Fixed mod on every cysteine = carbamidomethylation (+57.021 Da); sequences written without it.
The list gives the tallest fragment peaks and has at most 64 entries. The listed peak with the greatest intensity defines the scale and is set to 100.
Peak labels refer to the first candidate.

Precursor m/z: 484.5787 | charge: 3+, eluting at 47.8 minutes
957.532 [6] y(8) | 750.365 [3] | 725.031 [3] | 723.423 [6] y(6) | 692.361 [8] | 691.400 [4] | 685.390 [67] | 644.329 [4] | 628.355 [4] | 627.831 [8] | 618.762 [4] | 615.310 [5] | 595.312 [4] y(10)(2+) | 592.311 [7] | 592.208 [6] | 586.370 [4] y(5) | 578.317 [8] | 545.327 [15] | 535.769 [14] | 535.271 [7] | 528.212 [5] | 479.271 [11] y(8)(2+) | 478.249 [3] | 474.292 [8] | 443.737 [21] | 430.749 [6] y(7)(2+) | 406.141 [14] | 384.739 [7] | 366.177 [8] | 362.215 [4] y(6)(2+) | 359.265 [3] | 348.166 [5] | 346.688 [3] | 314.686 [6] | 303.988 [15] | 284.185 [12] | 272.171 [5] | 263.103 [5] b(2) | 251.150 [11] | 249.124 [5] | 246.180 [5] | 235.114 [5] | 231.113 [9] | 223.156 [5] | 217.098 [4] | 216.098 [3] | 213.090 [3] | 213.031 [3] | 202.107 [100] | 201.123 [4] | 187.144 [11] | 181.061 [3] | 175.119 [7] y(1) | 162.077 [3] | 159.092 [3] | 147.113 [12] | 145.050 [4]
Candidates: {"FDTMPHHLALNR": 0.85}
PTMs: none
Calculated monoisotopic mass: 1450.7140 Da
Precursor mass error: +0.2 ppm
Explained intensity: 10%
Precursor neutral mass: 1450.714 Da

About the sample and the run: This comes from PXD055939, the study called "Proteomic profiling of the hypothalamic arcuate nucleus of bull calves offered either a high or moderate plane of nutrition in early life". The sample comes from Bos taurus. The sample: material: hypothalamic arcuate nucleus. Digestion was done with trypsin. Instrument: Q Exactive HF, HCD.